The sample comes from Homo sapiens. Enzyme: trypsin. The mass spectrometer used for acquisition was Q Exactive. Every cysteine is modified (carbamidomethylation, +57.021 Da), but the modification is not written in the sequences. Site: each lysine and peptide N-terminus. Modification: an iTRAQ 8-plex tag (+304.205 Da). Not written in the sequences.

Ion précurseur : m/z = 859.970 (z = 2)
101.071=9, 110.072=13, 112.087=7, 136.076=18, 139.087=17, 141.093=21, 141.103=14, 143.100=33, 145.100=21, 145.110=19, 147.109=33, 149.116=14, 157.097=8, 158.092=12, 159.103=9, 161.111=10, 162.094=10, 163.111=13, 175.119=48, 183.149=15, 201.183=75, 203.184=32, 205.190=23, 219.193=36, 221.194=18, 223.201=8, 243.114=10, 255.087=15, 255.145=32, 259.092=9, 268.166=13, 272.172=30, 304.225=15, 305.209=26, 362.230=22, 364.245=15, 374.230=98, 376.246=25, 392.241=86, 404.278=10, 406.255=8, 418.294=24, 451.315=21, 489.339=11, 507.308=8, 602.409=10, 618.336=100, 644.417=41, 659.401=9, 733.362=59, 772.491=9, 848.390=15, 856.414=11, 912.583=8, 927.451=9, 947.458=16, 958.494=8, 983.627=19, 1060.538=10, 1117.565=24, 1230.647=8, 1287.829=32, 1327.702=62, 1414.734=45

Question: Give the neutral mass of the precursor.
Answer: Neutral mass = 2 × (m/z − 1.00728) = 1717.925 Da.

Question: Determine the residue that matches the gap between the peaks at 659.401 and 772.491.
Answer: Observed difference: 113.090. Matching residue: leucine or isoleucine (L/I). Residue mass: 113.084.

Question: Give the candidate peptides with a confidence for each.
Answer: SPLGLVDDAFQPR - 99%

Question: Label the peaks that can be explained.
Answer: 175.119 = y1; 272.172 = y2; 618.336 = y5; 733.362 = y6; 848.390 = y7; 947.458 = y8; 1060.538 = y9; 1117.565 = y10; 1230.647 = y11; 1327.702 = y12; 392.241 = b1; 659.401 = b4; 772.491 = b5; 158.092 = y1-NH3; 255.145 = y2-NH3; 364.245 = a1; 268.166 = internal PLG; 101.071 = imm Q; 112.087 = imm R-NH3

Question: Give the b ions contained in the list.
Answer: b1, b4 and b5.

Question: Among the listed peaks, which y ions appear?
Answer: y1, y2, y5, y6, y7, y8, y9, y10, y11 and y12.

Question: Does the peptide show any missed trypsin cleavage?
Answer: No site was missed.